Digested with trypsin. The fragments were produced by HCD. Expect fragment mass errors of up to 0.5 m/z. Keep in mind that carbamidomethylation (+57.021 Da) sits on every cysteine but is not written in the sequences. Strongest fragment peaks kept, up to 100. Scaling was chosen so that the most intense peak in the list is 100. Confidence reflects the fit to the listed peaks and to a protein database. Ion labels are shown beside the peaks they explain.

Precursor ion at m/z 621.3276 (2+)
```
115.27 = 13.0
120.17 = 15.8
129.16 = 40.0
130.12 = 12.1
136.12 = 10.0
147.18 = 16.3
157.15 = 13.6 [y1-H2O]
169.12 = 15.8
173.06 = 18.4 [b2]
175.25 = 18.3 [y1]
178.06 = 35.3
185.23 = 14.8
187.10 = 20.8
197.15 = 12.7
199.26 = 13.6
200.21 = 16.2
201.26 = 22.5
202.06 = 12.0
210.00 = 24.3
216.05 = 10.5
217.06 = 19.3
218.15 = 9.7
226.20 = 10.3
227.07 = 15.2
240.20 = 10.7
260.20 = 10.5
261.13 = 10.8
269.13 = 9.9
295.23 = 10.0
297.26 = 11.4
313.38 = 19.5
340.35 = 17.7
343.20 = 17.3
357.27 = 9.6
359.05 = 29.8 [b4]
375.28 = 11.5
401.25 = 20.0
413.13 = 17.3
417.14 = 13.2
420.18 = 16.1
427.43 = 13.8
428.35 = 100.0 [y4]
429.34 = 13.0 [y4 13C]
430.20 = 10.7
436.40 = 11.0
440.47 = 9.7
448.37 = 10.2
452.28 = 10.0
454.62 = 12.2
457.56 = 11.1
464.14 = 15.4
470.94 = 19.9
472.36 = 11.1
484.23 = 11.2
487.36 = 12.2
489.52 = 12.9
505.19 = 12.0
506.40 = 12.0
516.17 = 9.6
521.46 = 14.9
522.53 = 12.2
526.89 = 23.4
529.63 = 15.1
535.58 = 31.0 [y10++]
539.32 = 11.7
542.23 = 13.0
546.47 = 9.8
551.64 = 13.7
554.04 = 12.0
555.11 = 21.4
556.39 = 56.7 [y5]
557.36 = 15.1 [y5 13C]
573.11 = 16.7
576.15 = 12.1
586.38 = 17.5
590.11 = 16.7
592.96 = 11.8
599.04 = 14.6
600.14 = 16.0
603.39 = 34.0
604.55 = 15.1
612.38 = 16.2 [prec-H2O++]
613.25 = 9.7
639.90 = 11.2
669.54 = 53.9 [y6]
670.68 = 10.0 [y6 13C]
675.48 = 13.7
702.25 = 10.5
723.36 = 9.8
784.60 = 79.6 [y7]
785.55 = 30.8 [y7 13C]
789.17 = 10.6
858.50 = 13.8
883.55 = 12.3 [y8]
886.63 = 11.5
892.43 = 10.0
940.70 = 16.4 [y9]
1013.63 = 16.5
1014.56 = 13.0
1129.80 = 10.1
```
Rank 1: GDEGVDLKPGVR - confident, 99%
Modified residues: none
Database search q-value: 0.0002
From protein: DNA-directed RNA polymerase subunit beta (rpoB, Q9RVV9)
Residues whose order the peaks leave open: G1-D2, P9-V11